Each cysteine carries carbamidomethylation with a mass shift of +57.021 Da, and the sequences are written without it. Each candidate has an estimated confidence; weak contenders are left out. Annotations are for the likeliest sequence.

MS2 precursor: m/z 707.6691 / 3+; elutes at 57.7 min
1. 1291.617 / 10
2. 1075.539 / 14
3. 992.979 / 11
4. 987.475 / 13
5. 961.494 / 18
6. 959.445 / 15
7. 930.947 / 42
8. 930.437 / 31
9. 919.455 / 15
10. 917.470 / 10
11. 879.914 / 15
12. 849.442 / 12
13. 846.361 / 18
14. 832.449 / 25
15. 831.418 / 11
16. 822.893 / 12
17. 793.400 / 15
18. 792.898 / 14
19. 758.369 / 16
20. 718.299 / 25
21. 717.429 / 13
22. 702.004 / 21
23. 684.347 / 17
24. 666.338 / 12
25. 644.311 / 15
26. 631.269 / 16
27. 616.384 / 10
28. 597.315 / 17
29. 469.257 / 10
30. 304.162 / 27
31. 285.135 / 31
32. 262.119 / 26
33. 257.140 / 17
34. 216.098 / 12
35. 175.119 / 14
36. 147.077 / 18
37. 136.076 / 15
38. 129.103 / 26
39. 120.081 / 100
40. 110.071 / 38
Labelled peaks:
| m/z | ion |
|---|---|
| 175.119 | y1 |
| 304.162 | y2 |
| 631.269 | y5 |
| 718.299 | y6 |
| 846.361 | y7 |
| 959.445 | y8 |
| 644.311 | y11 2+ |
| 758.369 | y13 2+ |
| 822.893 | y14 2+ |
| 879.914 | y15 2+ |
| 930.437 | y16 2+ |
| 262.119 | b2 |
| 216.098 | internal NT |
| 120.081 | imm F |
Best hit: FNTNEDIAEKLQSPDDER
Match confidence: 0.99
Modifications: none
Formula: C88H137N25O36
Precursor mass error: +9.3 ppm
Bonds covered: 11 of 17
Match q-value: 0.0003
Observed mass: 2119.985 Da
Termini: one end was not made by the enzyme
Residues the ladder does not order: F1-N2, D6-I7, A8-K10, P14-D16

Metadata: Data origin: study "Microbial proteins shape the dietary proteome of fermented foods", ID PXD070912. Conditions of this sample: material: tempeh; extract: SDS lysate, S-Trap tryptic peptides. The digesting enzyme was trypsin. Instrument = Orbitrap Exploris 480; fragmentation = HCD.